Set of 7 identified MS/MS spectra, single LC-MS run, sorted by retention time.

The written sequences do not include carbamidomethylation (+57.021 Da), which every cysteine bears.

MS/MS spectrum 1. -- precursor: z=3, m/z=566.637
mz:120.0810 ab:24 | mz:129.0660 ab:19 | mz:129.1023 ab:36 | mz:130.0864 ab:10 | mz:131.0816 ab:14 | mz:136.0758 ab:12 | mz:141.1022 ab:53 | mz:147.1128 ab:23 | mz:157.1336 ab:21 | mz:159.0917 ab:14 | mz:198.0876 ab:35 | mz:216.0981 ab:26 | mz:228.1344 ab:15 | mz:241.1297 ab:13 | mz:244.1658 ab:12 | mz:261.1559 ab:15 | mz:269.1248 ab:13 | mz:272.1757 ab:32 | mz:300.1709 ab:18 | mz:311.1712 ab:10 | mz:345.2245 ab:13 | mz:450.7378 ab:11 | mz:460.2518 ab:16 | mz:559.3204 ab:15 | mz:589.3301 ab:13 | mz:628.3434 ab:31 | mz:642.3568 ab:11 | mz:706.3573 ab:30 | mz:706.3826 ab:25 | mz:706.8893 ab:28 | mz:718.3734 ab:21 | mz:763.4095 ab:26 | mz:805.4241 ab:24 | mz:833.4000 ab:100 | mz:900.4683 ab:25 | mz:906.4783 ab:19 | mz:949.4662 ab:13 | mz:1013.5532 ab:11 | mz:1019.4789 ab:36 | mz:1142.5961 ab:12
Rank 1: AGSAGVIELHGNLFANK
Assignment confidence: 99%
Modified residues: none; Share of listed intensity explained: 44%; Organism: Cupriavidus necator; Measured neutral mass: 1696.889 Da
Identified fragments:
mz:120.0810 ab:24 <Imm-F> | mz:129.0660 ab:19 <b2> | mz:129.1023 ab:36 <y1-H2O> | mz:130.0864 ab:10 <y1-NH3> | mz:131.0816 ab:14 <y2^2> | mz:136.0758 ab:12 <?> | mz:141.1022 ab:53 <?> | mz:147.1128 ab:23 <y1> | mz:157.1336 ab:21 <?> | mz:159.0917 ab:14 <?> | mz:198.0876 ab:35 <b3-H2O> | mz:216.0981 ab:26 <b3> | mz:228.1344 ab:15 <int AGV> | mz:241.1297 ab:13 <?> | mz:244.1658 ab:12 <?> | mz:261.1559 ab:15 <y2> | mz:269.1248 ab:13 <b4-H2O> | mz:272.1757 ab:32 <?> | mz:300.1709 ab:18 <?> | mz:311.1712 ab:10 <?> | mz:345.2245 ab:13 <?> | mz:450.7378 ab:11 <y8^2> | mz:460.2518 ab:16 <?> | mz:559.3204 ab:15 <?> | mz:589.3301 ab:13 <?> | mz:628.3434 ab:31 <y11^2> | mz:642.3568 ab:11 <?> | mz:706.3573 ab:30 <?> | mz:706.3826 ab:25 <y6> | mz:706.8893 ab:28 <?> | mz:718.3734 ab:21 <?> | mz:763.4095 ab:26 <y7> | mz:805.4241 ab:24 <y16-NH3^2> | mz:833.4000 ab:100 <?> | mz:900.4683 ab:25 <y8> | mz:906.4783 ab:19 <?> | mz:949.4662 ab:13 <?> | mz:1013.5532 ab:11 <y9> | mz:1019.4789 ab:36 <?> | mz:1142.5961 ab:12 <y10>

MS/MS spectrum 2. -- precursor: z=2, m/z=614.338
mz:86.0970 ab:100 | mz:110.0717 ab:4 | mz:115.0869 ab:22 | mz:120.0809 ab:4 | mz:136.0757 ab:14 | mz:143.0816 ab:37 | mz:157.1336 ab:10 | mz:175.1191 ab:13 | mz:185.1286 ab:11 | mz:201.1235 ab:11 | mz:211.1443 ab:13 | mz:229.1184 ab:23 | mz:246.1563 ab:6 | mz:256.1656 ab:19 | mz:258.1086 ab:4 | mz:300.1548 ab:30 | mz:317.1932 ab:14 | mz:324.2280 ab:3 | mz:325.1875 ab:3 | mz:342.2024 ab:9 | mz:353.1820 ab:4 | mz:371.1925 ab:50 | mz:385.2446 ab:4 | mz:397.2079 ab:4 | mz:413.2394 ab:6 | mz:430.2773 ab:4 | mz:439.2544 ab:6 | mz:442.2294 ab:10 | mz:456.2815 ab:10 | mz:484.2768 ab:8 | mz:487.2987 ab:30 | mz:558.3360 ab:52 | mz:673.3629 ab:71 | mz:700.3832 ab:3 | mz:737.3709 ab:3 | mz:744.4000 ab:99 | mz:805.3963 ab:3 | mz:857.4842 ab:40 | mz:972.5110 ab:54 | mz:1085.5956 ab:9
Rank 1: AALDLADAGIAAR
Assignment confidence: 99%
Modified residues: none; Share of listed intensity explained: 91%; Measured neutral mass: 1226.661 Da
Identified fragments:
mz:86.0970 ab:100 <Imm-L/I> | mz:110.0717 ab:4 <?> | mz:115.0869 ab:22 <a2> | mz:120.0809 ab:4 <?> | mz:136.0757 ab:14 <?> | mz:143.0816 ab:37 <b2> | mz:157.1336 ab:10 <int AL-CO> | mz:175.1191 ab:13 <y1> | mz:185.1286 ab:11 <int AL> | mz:201.1235 ab:11 <int LD-CO> | mz:211.1443 ab:13 <?> | mz:229.1184 ab:23 <int LD> | mz:246.1563 ab:6 <y2> | mz:256.1656 ab:19 <b3> | mz:258.1086 ab:4 <int ADA> | mz:300.1548 ab:30 <int ALD> | mz:317.1932 ab:14 <y3> | mz:324.2280 ab:3 <?> | mz:325.1875 ab:3 <?> | mz:342.2024 ab:9 <int LDL> | mz:353.1820 ab:4 <b4-H2O> | mz:371.1925 ab:50 <b4> | mz:385.2446 ab:4 <?> | mz:397.2079 ab:4 <?> | mz:413.2394 ab:6 <int ALDL> | mz:430.2773 ab:4 <y4> | mz:439.2544 ab:6 <?> | mz:442.2294 ab:10 <?> | mz:456.2815 ab:10 <a5> | mz:484.2768 ab:8 <b5> | mz:487.2987 ab:30 <y5> | mz:558.3360 ab:52 <y6> | mz:673.3629 ab:71 <y7> | mz:700.3832 ab:3 <?> | mz:737.3709 ab:3 <?> | mz:744.4000 ab:99 <y8> | mz:805.3963 ab:3 <?> | mz:857.4842 ab:40 <y9> | mz:972.5110 ab:54 <y10> | mz:1085.5956 ab:9 <y11>

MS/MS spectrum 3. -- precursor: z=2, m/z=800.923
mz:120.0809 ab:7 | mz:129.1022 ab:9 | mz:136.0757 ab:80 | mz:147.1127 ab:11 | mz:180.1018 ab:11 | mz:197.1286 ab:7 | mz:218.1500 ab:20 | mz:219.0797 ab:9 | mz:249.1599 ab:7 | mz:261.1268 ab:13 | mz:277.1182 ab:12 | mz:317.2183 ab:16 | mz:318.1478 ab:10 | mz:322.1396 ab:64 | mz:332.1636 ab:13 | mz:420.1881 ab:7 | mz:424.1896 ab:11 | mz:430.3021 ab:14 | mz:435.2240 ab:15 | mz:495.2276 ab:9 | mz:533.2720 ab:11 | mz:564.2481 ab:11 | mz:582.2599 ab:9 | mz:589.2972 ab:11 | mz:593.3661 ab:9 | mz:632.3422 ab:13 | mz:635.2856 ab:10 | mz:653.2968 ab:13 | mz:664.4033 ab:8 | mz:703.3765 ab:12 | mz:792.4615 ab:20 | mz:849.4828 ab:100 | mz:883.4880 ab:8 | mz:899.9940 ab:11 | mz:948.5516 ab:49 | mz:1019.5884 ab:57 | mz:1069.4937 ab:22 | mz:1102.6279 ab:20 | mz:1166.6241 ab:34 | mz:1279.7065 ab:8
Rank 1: SAYLM[+15.9949]AVGGAAYLVAK
Assignment confidence: 99%
Modified residues: oxidation on M5; Share of listed intensity explained: 84%; Organism: Cupriavidus necator; Measured neutral mass: 1599.831 Da
Identified fragments:
mz:120.0809 ab:7 <?> | mz:129.1022 ab:9 <y1-H2O> | mz:136.0757 ab:80 <Imm-Y> | mz:147.1127 ab:11 <y1> | mz:180.1018 ab:11 <?> | mz:197.1286 ab:7 <?> | mz:218.1500 ab:20 <y2> | mz:219.0797 ab:9 <int M[+15.9949]A> | mz:249.1599 ab:7 <?> | mz:261.1268 ab:13 <int LM[+15.9949]> | mz:277.1182 ab:12 <?> | mz:317.2183 ab:16 <y3> | mz:318.1478 ab:10 <int M[+15.9949]AV> | mz:322.1396 ab:64 <b3> | mz:332.1636 ab:13 <int LM[+15.9949]A> | mz:420.1881 ab:7 <?> | mz:424.1896 ab:11 <int YLM[+15.9949]> | mz:430.3021 ab:14 <y4> | mz:435.2240 ab:15 <b4> | mz:495.2276 ab:9 <int AYLM[+15.9949]> | mz:533.2720 ab:11 <?> | mz:564.2481 ab:11 <b5-H2O> | mz:582.2599 ab:9 <b5> | mz:589.2972 ab:11 <b6-CH4SO> | mz:593.3661 ab:9 <y5> | mz:632.3422 ab:13 <?> | mz:635.2856 ab:10 <b6-H2O> | mz:653.2968 ab:13 <b6> | mz:664.4033 ab:8 <y6> | mz:703.3765 ab:12 <?> | mz:792.4615 ab:20 <y8> | mz:849.4828 ab:100 <y9> | mz:883.4880 ab:8 <?> | mz:899.9940 ab:11 <?> | mz:948.5516 ab:49 <y10> | mz:1019.5884 ab:57 <y11> | mz:1069.4937 ab:22 <?> | mz:1102.6279 ab:20 <y12-CH4SO> | mz:1166.6241 ab:34 <y12> | mz:1279.7065 ab:8 <y13>

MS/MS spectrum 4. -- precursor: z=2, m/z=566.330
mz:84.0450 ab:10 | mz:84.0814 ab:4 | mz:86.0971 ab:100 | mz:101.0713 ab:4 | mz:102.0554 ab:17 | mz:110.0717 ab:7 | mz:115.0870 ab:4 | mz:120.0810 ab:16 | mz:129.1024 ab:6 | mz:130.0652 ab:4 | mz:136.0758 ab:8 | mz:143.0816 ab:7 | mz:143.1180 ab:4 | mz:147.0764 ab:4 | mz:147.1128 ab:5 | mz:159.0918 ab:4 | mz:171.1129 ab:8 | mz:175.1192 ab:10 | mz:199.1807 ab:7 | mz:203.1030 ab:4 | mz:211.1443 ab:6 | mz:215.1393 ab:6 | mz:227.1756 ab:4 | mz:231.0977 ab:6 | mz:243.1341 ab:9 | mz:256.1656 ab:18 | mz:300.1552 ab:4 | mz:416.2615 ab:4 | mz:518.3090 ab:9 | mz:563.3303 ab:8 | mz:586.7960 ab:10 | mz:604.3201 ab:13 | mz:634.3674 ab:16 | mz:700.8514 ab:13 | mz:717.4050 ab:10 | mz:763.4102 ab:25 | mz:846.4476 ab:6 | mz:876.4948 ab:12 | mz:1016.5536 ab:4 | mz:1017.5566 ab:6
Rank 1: AALLEAFAAVR
Assignment confidence: 99%
Modified residues: none; Share of listed intensity explained: 68%; Organism: Cupriavidus necator; Measured neutral mass: 1130.645 Da
Identified fragments:
mz:84.0450 ab:10 <Imm-E-H2O> | mz:84.0814 ab:4 <?> | mz:86.0971 ab:100 <Imm-L/I> | mz:101.0713 ab:4 <?> | mz:102.0554 ab:17 <Imm-E> | mz:110.0717 ab:7 <?> | mz:115.0870 ab:4 <a2> | mz:120.0810 ab:16 <Imm-F> | mz:129.1024 ab:6 <?> | mz:130.0652 ab:4 <?> | mz:136.0758 ab:8 <?> | mz:143.0816 ab:7 <b2> | mz:143.1180 ab:4 <int AV-CO> | mz:147.0764 ab:4 <?> | mz:147.1128 ab:5 <?> | mz:159.0918 ab:4 <?> | mz:171.1129 ab:8 <int AV> | mz:175.1192 ab:10 <y1> | mz:199.1807 ab:7 <int LL-CO> | mz:203.1030 ab:4 <?> | mz:211.1443 ab:6 <?> | mz:215.1393 ab:6 <int LE-CO> | mz:227.1756 ab:4 <int LL> | mz:231.0977 ab:6 <?> | mz:243.1341 ab:9 <int LE> | mz:256.1656 ab:18 <b3> | mz:300.1552 ab:4 <?> | mz:416.2615 ab:4 <y4> | mz:518.3090 ab:9 <?> | mz:563.3303 ab:8 <y5> | mz:586.7960 ab:10 <?> | mz:604.3201 ab:13 <?> | mz:634.3674 ab:16 <y6> | mz:700.8514 ab:13 <?> | mz:717.4050 ab:10 <?> | mz:763.4102 ab:25 <y7> | mz:846.4476 ab:6 <?> | mz:876.4948 ab:12 <y8> | mz:1016.5536 ab:4 <?> | mz:1017.5566 ab:6 <?>

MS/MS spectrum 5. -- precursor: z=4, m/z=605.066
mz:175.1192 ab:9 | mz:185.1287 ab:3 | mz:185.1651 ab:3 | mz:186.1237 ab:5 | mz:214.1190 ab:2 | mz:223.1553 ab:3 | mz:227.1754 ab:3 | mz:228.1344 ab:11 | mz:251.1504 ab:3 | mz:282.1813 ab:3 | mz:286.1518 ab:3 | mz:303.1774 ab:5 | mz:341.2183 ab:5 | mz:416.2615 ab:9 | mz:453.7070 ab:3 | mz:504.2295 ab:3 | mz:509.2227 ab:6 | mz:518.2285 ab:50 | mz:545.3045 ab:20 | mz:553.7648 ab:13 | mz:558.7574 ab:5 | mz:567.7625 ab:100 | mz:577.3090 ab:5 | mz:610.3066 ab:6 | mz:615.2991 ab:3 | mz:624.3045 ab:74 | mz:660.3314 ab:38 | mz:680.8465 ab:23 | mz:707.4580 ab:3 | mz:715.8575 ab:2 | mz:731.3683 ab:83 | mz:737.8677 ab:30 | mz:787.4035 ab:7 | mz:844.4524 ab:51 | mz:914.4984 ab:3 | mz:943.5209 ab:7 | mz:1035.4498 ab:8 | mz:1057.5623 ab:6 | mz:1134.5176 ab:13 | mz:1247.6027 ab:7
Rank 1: HINTHSDTEVLLNVLADELQR
Assignment confidence: 99%
Modified residues: none; Share of listed intensity explained: 94%; Organism: Cupriavidus necator; Measured neutral mass: 2416.235 Da
Identified fragments:
mz:175.1192 ab:9 <y1> | mz:185.1287 ab:3 <int LA> | mz:185.1651 ab:3 <?> | mz:186.1237 ab:5 <int NV-CO> | mz:214.1190 ab:2 <int NV> | mz:223.1553 ab:3 <a2> | mz:227.1754 ab:3 <int LL> | mz:228.1344 ab:11 <int IN> | mz:251.1504 ab:3 <b2> | mz:282.1813 ab:3 <?> | mz:286.1518 ab:3 <y2-NH3> | mz:303.1774 ab:5 <y2> | mz:341.2183 ab:5 <int LLN> | mz:416.2615 ab:9 <y3> | mz:453.7070 ab:3 <b8^2> | mz:504.2295 ab:3 <?> | mz:509.2227 ab:6 <b9-H2O^2> | mz:518.2285 ab:50 <b9^2> | mz:545.3045 ab:20 <y4> | mz:553.7648 ab:13 <?> | mz:558.7574 ab:5 <b10-H2O^2> | mz:567.7625 ab:100 <b10^2> | mz:577.3090 ab:5 <y10-NH3^2> | mz:610.3066 ab:6 <?> | mz:615.2991 ab:3 <b11-H2O^2> | mz:624.3045 ab:74 <b11^2> | mz:660.3314 ab:38 <y5> | mz:680.8465 ab:23 <b12^2> | mz:707.4580 ab:3 <?> | mz:715.8575 ab:2 <?> | mz:731.3683 ab:83 <y6> | mz:737.8677 ab:30 <b13^2> | mz:787.4035 ab:7 <b14^2> | mz:844.4524 ab:51 <y7> | mz:914.4984 ab:3 <?> | mz:943.5209 ab:7 <y8> | mz:1035.4498 ab:8 <b9> | mz:1057.5623 ab:6 <y9> | mz:1134.5176 ab:13 <b10> | mz:1247.6027 ab:7 <b11>

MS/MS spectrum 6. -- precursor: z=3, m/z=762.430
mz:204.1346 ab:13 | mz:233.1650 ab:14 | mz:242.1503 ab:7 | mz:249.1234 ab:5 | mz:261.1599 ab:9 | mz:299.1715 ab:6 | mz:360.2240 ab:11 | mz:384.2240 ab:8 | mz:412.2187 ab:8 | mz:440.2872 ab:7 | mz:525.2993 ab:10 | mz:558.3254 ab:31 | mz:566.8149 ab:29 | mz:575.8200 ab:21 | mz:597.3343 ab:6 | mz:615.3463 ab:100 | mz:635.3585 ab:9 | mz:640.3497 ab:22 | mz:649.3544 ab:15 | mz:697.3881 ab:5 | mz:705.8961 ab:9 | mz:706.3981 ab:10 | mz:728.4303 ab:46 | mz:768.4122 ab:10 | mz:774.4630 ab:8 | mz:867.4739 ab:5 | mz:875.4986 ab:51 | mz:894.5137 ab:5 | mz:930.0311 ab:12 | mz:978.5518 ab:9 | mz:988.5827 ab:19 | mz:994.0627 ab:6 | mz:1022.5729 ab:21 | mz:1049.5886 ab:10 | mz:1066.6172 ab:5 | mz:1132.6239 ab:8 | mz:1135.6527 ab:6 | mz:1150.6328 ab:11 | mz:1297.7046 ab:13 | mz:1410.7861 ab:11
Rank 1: AGLGQANRPIATFLFLGPTGVGK
Assignment confidence: 99%
Modified residues: none; Share of listed intensity explained: 93%; Organism: Cupriavidus necator; Measured neutral mass: 2284.268 Da
Identified fragments:
mz:204.1346 ab:13 <y2> | mz:233.1650 ab:14 <int FL-CO> | mz:242.1503 ab:7 <b3> | mz:249.1234 ab:5 <int TF> | mz:261.1599 ab:9 <int FL> | mz:299.1715 ab:6 <b4> | mz:360.2240 ab:11 <y4> | mz:384.2240 ab:8 <?> | mz:412.2187 ab:8 <int PTGVG> | mz:440.2872 ab:7 <?> | mz:525.2993 ab:10 <b11^2> | mz:558.3254 ab:31 <y6> | mz:566.8149 ab:29 <b12-H2O^2> | mz:575.8200 ab:21 <b12^2> | mz:597.3343 ab:6 <y7-H2O> | mz:615.3463 ab:100 <y7> | mz:635.3585 ab:9 <?> | mz:640.3497 ab:22 <b13-H2O^2> | mz:649.3544 ab:15 <b13^2> | mz:697.3881 ab:5 <b14-NH3^2> | mz:705.8961 ab:9 <b14^2> | mz:706.3981 ab:10 <b14^2 13C> | mz:728.4303 ab:46 <y8> | mz:768.4122 ab:10 <b8> | mz:774.4630 ab:8 <?> | mz:867.4739 ab:5 <?> | mz:875.4986 ab:51 <y9> | mz:894.5137 ab:5 <y17^2> | mz:930.0311 ab:12 <y18^2> | mz:978.5518 ab:9 <b10> | mz:988.5827 ab:19 <y10> | mz:994.0627 ab:6 <y19^2> | mz:1022.5729 ab:21 <y20^2> | mz:1049.5886 ab:10 <b11> | mz:1066.6172 ab:5 <?> | mz:1132.6239 ab:8 <b12-H2O> | mz:1135.6527 ab:6 <y11> | mz:1150.6328 ab:11 <b12> | mz:1297.7046 ab:13 <b13> | mz:1410.7861 ab:11 <b14>

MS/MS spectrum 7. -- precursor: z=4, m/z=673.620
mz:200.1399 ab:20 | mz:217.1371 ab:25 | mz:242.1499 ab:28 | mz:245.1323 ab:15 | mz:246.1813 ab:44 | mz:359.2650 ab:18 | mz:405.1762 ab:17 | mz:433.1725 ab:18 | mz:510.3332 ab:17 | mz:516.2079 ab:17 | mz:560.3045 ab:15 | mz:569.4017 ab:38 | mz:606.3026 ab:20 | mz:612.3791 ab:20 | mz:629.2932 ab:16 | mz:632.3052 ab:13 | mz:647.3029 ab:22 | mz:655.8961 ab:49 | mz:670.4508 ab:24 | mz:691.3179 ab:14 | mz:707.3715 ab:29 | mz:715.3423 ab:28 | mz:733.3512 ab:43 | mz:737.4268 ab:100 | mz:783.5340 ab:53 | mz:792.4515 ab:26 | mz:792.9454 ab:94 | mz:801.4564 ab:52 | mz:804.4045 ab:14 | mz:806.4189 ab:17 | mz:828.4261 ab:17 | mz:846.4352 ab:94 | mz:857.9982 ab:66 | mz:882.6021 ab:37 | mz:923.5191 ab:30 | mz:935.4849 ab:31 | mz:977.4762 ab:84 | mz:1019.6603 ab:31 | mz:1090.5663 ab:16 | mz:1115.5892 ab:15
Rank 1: AKPDGYTLMLQYSGFHVITPLLVK
Assignment confidence: 99%
Modified residues: none; Share of listed intensity explained: 85%; Organism: Cupriavidus necator; Measured neutral mass: 2690.451 Da
Identified fragments:
mz:200.1399 ab:20 <b2> | mz:217.1371 ab:25 <int LM-CO> | mz:242.1499 ab:28 <int LQ> | mz:245.1323 ab:15 <int LM> | mz:246.1813 ab:44 <y2> | mz:359.2650 ab:18 <y3> | mz:405.1762 ab:17 <?> | mz:433.1725 ab:18 <int PDGY> | mz:510.3332 ab:17 <y9^2> | mz:516.2079 ab:17 <?> | mz:560.3045 ab:15 <?> | mz:569.4017 ab:38 <y5> | mz:606.3026 ab:20 <?> | mz:612.3791 ab:20 <y11^2> | mz:629.2932 ab:16 <?> | mz:632.3052 ab:13 <b6> | mz:647.3029 ab:22 <int PDGYTL> | mz:655.8961 ab:49 <y12^2> | mz:670.4508 ab:24 <y6> | mz:691.3179 ab:14 <?> | mz:707.3715 ab:29 <?> | mz:715.3423 ab:28 <b7-H2O> | mz:733.3512 ab:43 <b7> | mz:737.4268 ab:100 <y13^2> | mz:783.5340 ab:53 <y7> | mz:792.4515 ab:26 <y14-H2O^2> | mz:792.9454 ab:94 <y14-NH3^2> | mz:801.4564 ab:52 <y14^2> | mz:804.4045 ab:14 <?> | mz:806.4189 ab:17 <?> | mz:828.4261 ab:17 <b8-H2O> | mz:846.4352 ab:94 <b8> | mz:857.9982 ab:66 <y15^2> | mz:882.6021 ab:37 <y8> | mz:923.5191 ab:30 <y16^2> | mz:935.4849 ab:31 <?> | mz:977.4762 ab:84 <b9> | mz:1019.6603 ab:31 <y9> | mz:1090.5663 ab:16 <b10> | mz:1115.5892 ab:15 <?>

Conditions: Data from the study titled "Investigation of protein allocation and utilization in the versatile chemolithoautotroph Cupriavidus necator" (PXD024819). In terms of species, the sample is from Cupriavidus necator H16. Recorded for this sample: strain: H16 (DSM 428); genome: GCA_000009285.2; material: whole cells; setting: chemostat steady state; medium: minimal medium, ammonium limitation (fructose carbon source); dilution rate: 0.20 per hour. enzyme=trypsin. Instrument = Q Exactive HF; fragmentation = HCD.